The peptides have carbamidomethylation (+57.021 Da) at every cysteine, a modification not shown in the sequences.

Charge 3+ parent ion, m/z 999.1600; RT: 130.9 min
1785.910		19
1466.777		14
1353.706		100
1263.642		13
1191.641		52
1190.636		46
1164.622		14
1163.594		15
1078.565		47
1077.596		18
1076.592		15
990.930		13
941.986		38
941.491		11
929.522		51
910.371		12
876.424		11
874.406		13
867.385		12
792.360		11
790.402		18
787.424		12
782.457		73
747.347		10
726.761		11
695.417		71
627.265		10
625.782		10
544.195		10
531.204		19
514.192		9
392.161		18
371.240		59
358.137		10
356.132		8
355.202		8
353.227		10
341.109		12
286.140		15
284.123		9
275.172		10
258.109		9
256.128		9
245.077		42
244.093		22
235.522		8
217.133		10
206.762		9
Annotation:
ion	m/z
y(3)+	371.240
y(6)+	695.417
y(7)+	782.457
y(8)+	929.522
y(9)+	1076.592
y(10)+	1190.636
y(11)+	1353.706
y(12)+	1466.777
internal EN	244.093
y(9)+ iso1	1077.596
y(10)+ iso1	1191.641
Match: HM[+15.9949]RGLPYKATENDIYNFFSPLNPVR (highly likely)
Error: -7.6 ppm | Share of listed intensity explained: 50% | Bonds covered: 8 of 24 | Protein match: Heterogeneous nuclear ribonucleoprotein F (HNRNPF, P52597) | Organism: Homo sapiens | Measured neutral mass: 2994.458 Da | Order taken from the database: H1-D13, P20-N22, P23-R25

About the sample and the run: The sample material stems from Homo sapiens. Sample conditions: material: cord blood-derived erythroid cells; fraction: SCX fraction 1; method: Q Exactive, label-free. Fragmented by HCD.